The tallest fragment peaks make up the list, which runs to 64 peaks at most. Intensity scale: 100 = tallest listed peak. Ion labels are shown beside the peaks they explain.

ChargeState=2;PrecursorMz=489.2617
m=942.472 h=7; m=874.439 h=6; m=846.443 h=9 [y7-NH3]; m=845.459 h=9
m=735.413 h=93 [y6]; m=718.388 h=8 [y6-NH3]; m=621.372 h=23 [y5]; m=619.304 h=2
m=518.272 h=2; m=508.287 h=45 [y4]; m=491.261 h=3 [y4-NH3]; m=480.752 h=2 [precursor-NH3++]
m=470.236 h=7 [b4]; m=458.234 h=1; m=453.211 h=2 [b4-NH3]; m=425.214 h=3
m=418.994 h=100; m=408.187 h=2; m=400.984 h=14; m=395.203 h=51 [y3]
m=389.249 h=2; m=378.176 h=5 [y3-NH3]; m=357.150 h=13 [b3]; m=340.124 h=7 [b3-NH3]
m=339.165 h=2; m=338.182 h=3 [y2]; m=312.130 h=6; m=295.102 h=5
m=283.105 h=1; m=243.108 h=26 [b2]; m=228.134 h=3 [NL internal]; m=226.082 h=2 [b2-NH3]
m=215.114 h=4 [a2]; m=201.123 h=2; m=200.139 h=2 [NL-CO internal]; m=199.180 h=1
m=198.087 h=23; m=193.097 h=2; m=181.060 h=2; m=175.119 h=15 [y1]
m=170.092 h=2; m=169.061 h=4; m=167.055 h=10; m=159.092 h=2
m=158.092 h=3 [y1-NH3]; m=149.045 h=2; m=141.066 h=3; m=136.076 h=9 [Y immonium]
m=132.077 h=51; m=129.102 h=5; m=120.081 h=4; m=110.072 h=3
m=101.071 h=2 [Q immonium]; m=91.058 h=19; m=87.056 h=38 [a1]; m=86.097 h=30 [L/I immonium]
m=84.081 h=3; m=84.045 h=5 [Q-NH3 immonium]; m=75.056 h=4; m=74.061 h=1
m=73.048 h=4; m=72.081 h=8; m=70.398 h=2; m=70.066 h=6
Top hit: (cam)-GQNLLGYR (0.70)
Measured neutral mass: 976.509 Da

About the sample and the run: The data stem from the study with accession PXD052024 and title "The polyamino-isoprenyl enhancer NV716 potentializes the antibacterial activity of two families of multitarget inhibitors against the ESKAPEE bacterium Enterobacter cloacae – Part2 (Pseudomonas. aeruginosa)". The sample originates from Pseudomonas aeruginosa BWHPSA046. The sample: strain: PAO1; material: total cell lysate; extract: streptavidin enrichment of desthiobiotin-clicked proteins. Cleavage enzyme: trypsin. Run on Q Exactive Plus. Fragment m/z values are singly charged equivalents where a charge could be assigned, and as recorded otherwise.